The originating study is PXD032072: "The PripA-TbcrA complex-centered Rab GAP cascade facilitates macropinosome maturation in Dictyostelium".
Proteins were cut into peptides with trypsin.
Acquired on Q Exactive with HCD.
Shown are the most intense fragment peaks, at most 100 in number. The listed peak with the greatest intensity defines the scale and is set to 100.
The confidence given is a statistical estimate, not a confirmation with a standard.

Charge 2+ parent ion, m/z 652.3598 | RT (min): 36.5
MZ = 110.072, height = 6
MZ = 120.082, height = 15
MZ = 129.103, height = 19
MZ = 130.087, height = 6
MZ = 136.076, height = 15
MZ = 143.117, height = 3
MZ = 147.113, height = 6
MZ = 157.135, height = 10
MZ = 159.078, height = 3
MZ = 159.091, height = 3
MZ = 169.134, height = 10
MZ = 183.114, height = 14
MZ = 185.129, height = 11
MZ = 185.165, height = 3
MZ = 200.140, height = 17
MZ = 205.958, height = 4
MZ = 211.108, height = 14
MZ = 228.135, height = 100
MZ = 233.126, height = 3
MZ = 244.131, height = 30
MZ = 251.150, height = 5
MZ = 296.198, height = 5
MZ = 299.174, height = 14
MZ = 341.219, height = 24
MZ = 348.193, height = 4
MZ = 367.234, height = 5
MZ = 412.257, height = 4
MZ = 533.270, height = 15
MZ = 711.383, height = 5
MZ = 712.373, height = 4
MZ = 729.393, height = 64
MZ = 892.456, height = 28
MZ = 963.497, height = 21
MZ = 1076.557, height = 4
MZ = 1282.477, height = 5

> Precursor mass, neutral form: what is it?
Applying (m/z − 1.00728) × 2 yields 1302.705 Da.

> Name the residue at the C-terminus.
Lysine, i.e. K.

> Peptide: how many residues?
A total of 12 residues.

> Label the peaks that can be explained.
- y1 +K, 147.113
- y5, 533.270
- y7 +PV, 729.393
- y8 +Y, 892.456
- y9 +A, 963.497
- b2 +LN, 228.135
- b3 +I, 341.219
- b4 +A, 412.257
- y1-H2O, 129.103
- y1-NH3, 130.087
- y7-H2O, 711.383
- b2-NH3, 211.108
- a2, 200.140
- int(IA-CO), 157.135
- int(IA), 185.129
- int(NIA), 299.174
- int(IAY), 348.193
- immonium Y, 136.076

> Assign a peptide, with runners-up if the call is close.
LNIAYPVNGSQK [99%]